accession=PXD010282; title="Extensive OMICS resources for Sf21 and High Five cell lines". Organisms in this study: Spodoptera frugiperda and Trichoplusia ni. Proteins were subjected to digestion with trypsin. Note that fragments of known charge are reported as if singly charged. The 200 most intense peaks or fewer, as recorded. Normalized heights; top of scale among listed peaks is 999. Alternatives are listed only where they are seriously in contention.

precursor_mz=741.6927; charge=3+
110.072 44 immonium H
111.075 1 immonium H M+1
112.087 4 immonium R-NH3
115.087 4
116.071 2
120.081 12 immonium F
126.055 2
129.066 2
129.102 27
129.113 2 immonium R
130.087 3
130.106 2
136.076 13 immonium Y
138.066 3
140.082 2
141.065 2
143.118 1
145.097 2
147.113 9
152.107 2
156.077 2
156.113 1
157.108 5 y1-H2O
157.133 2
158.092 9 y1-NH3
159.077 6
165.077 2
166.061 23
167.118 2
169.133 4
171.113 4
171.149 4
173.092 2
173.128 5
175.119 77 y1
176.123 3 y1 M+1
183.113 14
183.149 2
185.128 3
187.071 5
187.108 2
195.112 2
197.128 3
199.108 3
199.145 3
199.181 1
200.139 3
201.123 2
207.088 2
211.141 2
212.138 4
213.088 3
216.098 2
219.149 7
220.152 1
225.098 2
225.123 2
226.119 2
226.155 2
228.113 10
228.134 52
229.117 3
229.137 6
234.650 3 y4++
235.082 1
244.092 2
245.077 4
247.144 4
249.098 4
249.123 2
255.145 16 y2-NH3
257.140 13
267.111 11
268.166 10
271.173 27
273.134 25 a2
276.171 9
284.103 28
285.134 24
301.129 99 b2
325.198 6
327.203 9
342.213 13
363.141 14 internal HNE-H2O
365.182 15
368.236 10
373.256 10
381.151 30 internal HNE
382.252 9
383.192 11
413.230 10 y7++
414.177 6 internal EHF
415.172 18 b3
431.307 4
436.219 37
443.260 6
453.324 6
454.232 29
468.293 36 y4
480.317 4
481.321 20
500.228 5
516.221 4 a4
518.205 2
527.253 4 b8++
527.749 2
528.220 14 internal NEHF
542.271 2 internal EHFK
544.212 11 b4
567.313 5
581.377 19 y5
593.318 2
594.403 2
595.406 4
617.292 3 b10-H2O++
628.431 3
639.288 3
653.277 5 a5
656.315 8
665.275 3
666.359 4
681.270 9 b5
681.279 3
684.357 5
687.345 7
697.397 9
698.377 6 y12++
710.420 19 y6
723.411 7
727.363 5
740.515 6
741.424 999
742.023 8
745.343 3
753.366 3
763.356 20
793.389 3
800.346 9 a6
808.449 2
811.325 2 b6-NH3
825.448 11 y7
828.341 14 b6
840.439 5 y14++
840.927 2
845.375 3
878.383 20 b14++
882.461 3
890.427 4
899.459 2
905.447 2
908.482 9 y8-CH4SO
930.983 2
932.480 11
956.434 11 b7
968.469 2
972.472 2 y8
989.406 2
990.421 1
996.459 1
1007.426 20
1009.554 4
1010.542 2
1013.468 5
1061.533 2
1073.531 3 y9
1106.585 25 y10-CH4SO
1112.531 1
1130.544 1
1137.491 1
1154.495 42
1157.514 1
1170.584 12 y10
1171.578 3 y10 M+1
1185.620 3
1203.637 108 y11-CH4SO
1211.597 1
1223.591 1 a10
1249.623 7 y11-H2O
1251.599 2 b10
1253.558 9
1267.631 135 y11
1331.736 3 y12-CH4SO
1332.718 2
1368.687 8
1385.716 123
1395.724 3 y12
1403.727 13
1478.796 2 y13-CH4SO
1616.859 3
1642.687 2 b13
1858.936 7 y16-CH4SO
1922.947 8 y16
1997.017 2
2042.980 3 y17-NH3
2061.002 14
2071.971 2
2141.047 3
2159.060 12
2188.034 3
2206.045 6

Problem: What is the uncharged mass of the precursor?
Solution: 2222.056 Da, calculated as (m/z − 1.00728) × 3.

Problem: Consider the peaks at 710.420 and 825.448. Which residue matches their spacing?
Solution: The difference is 115.028, which corresponds to aspartate (D), residue mass 115.027.

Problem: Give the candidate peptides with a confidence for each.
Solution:
1. YHNEHFKPPTM(+15.99)DELPVPR (99%)

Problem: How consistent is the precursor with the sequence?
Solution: Theoretical m/z = 741.6932, thus error = -0.7 ppm.

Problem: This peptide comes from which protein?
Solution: SFRICE_009838 (LOC126912939, A0A2H1VS98, Spodoptera frugiperda), residues 19 to 36.

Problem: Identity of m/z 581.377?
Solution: The identity of the m/z 581.377 peak is y5: the last 5 residues (LPVPR), charge 1+.